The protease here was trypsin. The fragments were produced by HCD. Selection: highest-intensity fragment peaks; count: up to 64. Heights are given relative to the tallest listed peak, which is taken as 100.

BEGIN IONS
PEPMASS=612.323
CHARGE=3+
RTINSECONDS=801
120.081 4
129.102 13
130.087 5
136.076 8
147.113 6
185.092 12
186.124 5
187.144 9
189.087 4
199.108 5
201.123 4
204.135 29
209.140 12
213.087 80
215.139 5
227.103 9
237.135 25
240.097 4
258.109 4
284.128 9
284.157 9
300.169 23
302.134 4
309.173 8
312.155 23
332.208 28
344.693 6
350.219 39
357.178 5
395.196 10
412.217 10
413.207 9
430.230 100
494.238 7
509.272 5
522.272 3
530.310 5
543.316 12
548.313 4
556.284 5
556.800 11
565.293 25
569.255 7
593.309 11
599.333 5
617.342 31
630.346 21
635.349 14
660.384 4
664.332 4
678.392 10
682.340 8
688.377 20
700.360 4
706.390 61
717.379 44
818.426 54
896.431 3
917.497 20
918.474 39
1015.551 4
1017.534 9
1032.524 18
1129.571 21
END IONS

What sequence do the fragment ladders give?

The precursor appears at m/z 612.323 with charge 3+; its neutral mass is 1833.947 Da.

y fragments, read from the C-terminus, starting with one water and one proton (19.018):
y1 147.113: +128.095 = K
y2 204.135: +57.022 = G
y4 430.230: +226.095 = possibly E + P (order not shown)
y5 543.316: +113.086 = L/I
y6 630.346: +87.030 = S
y7 717.379: +87.033 = S
y8 818.426: +101.047 = T
y9 917.497: +99.071 = V
y10 1032.524: +115.027 = D
y11 1129.571: +97.047 = P
From the final y ion to the whole peptide (MH+): 705.38 = a gap of unknown composition

Take a proton (1.007) as the start and read the b series from the N-terminus:
b2 237.135: +236.128 = possibly H + V (order not shown)
b3 350.219: +113.084 = L/I
b? 635.349: +285.130 = possibly E + R, or V + W (order not shown)
b? 706.390: +71.041 = A
b? 918.474: +212.084 = possibly D + P (order not shown)
b? 1017.534: +99.060 = V

From these steps alone: <gap 236.128>L<gap 285.130>APDVTSSL<gap 226.095>GK. Mass does not tell L from I, so L stands for either.

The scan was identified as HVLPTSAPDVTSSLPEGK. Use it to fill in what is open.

Gap 236.128 -> HV (236.127)
Gap 285.130 -> PTS (285.132)
Gap 226.095 -> PE (226.095)
Calculated mass 1833.947 Da; observed 1833.947 Da.

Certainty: 99%
Fragment ions: {"y1-H2O+": 129.102, "y1-NH3+": 130.087, "y1+": 147.113, "internal PD-CO": 185.092, "y2-H2O+": 186.124, "internal TS": 189.087, "internal PT": 199.108, "internal VT": 201.123, "y2+": 204.135, "a2+": 209.140, "internal PD": 213.087, "internal PE": 227.103, "b2+": 237.135, "b6-H2O++": 309.173, "internal PDV": 312.155, "b3-H2O+": 332.208, "b7-H2O++": 344.693, "b3+": 350.219, "internal PTSA": 357.178, "y4-H2O+": 412.217, "y4-NH3+": 413.207, "y4+": 430.230, "b10++": 509.272, "b5-H2O+": 530.310, "y5+": 543.316, "y11-H2O++": 556.284, "y11++": 565.293, "internal PTSAPD": 569.255, "b6-H2O+": 617.342, "y6+": 630.346, "b6+": 635.349, "a7+": 678.392, "b7-H2O+": 688.377, "y7-NH3+": 700.360, "b7+": 706.390, "y7+": 717.379, "y8+": 818.426, "y9+": 917.497, "b9+": 918.474, "b10+": 1017.534, "y10+": 1032.524, "y11+": 1129.571}